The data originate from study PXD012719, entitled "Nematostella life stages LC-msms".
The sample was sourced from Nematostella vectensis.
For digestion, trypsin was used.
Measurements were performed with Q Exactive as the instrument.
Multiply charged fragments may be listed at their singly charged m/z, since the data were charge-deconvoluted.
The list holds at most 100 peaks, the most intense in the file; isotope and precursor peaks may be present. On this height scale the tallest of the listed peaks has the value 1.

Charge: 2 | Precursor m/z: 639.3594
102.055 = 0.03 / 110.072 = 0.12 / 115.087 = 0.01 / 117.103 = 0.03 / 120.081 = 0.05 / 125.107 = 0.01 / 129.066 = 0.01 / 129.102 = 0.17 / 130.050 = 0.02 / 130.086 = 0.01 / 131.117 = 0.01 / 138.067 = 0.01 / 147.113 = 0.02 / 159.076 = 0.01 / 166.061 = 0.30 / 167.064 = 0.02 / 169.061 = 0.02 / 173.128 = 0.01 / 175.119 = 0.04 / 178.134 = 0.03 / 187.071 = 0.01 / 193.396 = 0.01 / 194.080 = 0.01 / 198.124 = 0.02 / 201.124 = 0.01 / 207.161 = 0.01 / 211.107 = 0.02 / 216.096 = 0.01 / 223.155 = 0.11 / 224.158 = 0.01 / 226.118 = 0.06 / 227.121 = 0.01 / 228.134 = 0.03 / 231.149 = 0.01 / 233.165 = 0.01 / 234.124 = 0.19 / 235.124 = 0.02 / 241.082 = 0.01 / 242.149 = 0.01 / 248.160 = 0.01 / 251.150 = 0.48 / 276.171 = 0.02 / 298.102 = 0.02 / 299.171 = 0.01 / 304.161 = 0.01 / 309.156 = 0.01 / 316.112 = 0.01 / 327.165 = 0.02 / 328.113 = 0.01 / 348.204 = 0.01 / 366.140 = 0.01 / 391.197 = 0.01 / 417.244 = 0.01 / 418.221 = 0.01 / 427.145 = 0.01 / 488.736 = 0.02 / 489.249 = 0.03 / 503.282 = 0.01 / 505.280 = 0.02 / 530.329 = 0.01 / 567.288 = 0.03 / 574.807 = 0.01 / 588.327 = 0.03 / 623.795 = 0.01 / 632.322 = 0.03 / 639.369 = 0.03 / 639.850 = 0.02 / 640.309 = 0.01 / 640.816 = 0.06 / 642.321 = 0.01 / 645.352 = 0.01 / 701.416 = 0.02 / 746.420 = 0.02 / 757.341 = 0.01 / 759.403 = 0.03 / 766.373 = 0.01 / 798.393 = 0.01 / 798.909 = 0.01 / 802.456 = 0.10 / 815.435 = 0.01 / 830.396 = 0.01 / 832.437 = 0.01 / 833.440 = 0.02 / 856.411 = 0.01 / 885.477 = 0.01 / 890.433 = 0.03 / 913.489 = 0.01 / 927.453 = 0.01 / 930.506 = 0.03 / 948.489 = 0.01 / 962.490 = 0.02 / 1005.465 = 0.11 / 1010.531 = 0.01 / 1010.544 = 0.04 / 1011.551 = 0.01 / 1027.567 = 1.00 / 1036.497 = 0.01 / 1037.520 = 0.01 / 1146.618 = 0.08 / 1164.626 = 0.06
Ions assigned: y1 (175.12); y3 (418.22); y5 (588.33); y6 (701.42); y7 (802.46); y8 (930.51); y9 (1027.57); y10 (1164.63); b2 (251.15); b3 (348.20); y8-NH3 (913.49); y9-NH3 (1010.54); y9-H2O 2+ (505.28); y10-H2O (1146.62); a2 (223.16); AG internal (129.07); PQ-CO internal (198.12); PQ internal (226.12); VAG internal (228.13); PQT-H2O internal (309.16); PQT internal (327.17); immonium H (110.07); a2 M+1 (224.16); PQ internal M+1 (227.12); y9-NH3 M+1 (1011.55)
Possible sequences:
1) IHPQTIVAGWR, probability 99%
Chemical formula: C59H92N18O14
Calculated mass: 1276.7040 Da
Precursor error: +0.2 ppm
Explained intensity: 57%
Cleavages seen: 8 of 10
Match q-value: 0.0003
Neutral mass: 1276.704 Da
Stretches of unproven order: V7-A8, G9-W10